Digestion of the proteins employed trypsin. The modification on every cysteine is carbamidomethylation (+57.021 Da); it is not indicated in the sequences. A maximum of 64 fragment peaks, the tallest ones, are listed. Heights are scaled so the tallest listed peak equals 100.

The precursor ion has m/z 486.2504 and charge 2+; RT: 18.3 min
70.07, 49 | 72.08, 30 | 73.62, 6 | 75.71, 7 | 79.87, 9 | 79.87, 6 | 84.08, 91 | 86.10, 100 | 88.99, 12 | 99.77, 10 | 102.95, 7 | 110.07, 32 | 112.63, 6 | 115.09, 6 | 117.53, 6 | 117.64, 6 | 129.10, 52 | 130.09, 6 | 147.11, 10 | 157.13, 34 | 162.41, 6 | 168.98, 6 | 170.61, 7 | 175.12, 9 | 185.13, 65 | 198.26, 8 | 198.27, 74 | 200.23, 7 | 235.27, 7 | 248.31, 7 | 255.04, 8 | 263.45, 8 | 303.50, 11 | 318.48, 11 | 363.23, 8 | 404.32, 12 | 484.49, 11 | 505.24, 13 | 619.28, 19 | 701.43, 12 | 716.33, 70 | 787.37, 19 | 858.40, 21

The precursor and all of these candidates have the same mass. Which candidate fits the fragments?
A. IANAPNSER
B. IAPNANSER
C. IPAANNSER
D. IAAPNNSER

Answer: D

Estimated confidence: 99%
Peak labels: 70.07 imm P, 86.10 imm L/I, 157.13 a2, 175.12 y1, 185.13 b2, 505.24 y4, 619.28 y5, 716.33 y6, 787.37 y7, 858.40 y8